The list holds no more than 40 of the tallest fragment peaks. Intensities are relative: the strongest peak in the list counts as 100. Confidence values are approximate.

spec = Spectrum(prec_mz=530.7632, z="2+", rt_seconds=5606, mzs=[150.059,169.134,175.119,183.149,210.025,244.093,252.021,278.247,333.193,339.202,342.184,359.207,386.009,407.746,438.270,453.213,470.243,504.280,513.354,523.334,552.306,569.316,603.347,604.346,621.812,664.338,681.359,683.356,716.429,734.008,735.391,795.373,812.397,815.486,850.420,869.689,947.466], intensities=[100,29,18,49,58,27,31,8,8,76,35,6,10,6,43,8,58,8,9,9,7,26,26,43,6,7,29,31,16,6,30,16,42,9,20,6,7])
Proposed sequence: MPLQVNEVM
Posterior probability: 99%
Modifications: none; Mass error: +2.4 ppm; Backbone bonds with an ion: 6 of 8; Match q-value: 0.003; Observed mass: 1059.512 Da
Explained peaks:
  150.059 y1
  342.184 b3
  470.243 b4
  569.316 b5
  683.356 b6
  812.397 b7
  453.213 b4-NH3
  795.373 b7-NH3
  339.202 PLQ internal
  438.270 PLQV internal
  681.359 PLQVNE internal

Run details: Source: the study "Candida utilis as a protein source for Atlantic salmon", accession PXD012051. Origin (species): Salmo salar. The sample: material: blood plasma. Digestion protease: trypsin. The instrument was Q Exactive.